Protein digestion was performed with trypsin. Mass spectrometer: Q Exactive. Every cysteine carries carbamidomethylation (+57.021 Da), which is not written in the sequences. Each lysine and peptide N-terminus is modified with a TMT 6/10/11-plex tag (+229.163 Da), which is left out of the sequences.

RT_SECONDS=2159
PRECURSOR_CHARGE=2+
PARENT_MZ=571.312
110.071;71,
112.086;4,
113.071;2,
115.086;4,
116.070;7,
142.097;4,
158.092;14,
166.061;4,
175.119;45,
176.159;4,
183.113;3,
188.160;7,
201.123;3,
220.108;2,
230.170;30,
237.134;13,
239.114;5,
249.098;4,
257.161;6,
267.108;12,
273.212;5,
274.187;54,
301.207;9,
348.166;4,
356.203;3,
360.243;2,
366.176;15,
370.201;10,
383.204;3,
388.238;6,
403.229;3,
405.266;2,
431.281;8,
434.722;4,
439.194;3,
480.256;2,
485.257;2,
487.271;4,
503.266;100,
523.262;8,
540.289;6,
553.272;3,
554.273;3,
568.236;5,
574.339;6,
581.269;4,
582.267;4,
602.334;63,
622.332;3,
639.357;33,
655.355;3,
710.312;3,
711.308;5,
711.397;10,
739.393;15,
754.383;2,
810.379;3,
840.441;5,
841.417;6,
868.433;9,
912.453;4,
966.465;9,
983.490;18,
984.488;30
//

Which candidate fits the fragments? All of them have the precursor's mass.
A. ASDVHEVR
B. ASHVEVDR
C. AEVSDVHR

Answer: A

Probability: 99%
What each peak is: 110.071 is immonium H, 112.086 is immonium R-NH3, 158.092 is y1-NH3, 175.119 is y1, 230.170 is tag ion, 237.134 is internal-VH, 239.114 is internal-HE-CO, 249.098 is internal-HE-H2O, 257.161 is y2-NH3, 267.108 is internal-HE, 273.212 is a1, 274.187 is y2, 301.207 is b1, 348.166 is internal-VHE-H2O, 360.243 is a2, 366.176 is internal-VHE, 370.201 is b5^2, 388.238 is b2, 403.229 is y3, 434.722 is b6^2, 439.194 is internal-SDVH, 485.257 is b3-H2O, 503.266 is b3, 523.262 is y4-NH3, 540.289 is y4, 574.339 is a4, 602.334 is b4, 622.332 is y5-NH3, 639.357 is y5, 711.397 is a5, 739.393 is b5, 754.383 is y6, 840.441 is a6, 841.417 is y7, 868.433 is b6